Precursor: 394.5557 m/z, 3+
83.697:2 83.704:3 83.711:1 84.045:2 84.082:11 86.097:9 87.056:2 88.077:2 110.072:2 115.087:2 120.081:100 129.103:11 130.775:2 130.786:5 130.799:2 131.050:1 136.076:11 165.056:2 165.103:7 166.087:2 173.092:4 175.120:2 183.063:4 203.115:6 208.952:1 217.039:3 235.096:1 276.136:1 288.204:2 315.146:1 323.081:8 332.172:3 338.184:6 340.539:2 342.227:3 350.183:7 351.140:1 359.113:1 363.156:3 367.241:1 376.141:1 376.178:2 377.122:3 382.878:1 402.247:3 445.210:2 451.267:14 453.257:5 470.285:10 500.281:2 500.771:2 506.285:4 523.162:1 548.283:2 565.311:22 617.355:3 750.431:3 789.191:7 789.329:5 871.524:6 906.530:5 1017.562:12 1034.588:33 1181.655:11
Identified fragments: 338.184 -> y2 | 451.267 -> y3 | 565.311 -> y4 | 750.431 -> y6 | 906.530 -> y7 | 1034.588 -> y8 | 276.136 -> b2 | 617.355 -> b5 | 548.283 -> y4-NH3 | 1017.562 -> y8-NH3 | 1181.655 -> precursor | 342.227 -> internal RGK | 470.285 -> internal QRGK | 84.045 -> Q-NH3 immonium | 84.082 -> K-NH3 immonium | 86.097 -> L/I immonium | 87.056 -> N immonium | 120.081 -> F immonium | 136.076 -> Y immonium
Leading candidate: FQRGKNLRY [99%]
PTMs: none; Monoisotopic mass: 1180.6465 Da; Precursor mass error: -1.1 ppm; Intensity explained: 65%; Bond coverage: 6 of 8; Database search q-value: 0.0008; Protein match: Matrin-3 (MATR3, P43243); Measured neutral mass: 1180.645 Da; Stretches of unproven order: G4-K5, R8-Y9

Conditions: The material is from Homo sapiens. Experimental condition: material: leukemic blasts; clinical group: acute myeloid leukemia; extract: MHC class I peptides. The peptides under study were measured in the absence of a protease digestion step. Instrument for these spectra: Q Exactive HF.